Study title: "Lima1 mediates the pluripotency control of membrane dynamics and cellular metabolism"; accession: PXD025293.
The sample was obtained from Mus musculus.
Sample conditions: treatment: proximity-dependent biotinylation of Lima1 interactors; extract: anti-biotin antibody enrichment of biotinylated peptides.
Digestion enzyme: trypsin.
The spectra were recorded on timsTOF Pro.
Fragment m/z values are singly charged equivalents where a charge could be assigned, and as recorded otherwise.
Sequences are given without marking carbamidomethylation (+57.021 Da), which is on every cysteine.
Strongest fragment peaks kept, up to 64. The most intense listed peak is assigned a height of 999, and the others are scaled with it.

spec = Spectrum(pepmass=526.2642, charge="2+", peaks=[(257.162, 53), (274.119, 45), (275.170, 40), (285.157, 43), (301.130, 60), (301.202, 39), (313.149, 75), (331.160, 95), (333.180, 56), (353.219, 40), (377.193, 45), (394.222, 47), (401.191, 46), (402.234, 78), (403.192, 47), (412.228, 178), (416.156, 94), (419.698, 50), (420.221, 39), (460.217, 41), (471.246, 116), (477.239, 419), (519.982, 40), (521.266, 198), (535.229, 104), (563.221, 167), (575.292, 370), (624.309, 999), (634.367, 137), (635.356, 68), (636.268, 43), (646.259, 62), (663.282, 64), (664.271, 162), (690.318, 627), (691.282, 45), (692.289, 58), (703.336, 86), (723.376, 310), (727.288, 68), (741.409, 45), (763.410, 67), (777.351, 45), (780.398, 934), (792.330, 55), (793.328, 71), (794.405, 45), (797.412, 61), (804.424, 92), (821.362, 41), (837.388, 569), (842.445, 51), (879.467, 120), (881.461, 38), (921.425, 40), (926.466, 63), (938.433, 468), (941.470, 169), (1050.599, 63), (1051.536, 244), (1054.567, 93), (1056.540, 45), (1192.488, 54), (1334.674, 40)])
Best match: LTFDYHQK (99%)
PTMs: none
Theoretical neutral mass: 1050.5134 Da
Backbone bonds with an ion: 6 of 7
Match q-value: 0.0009
Source protein: NudC domain-containing protein 3 (Nudcd3, Q8R1N4)
Residues: 310-317
Order not fixed by the main ion series: Q7-K8
Interpreted peaks: 257.162 [y2-H2O] | 275.170 [y2] | 412.228 [y3] | 416.156 [int. DYH] | 477.239 [b4] | 563.221 [int. FDYH] | 575.292 [y4] | 690.318 [y5] | 777.351 [b6] | 837.388 [y6] | 938.433 [y7]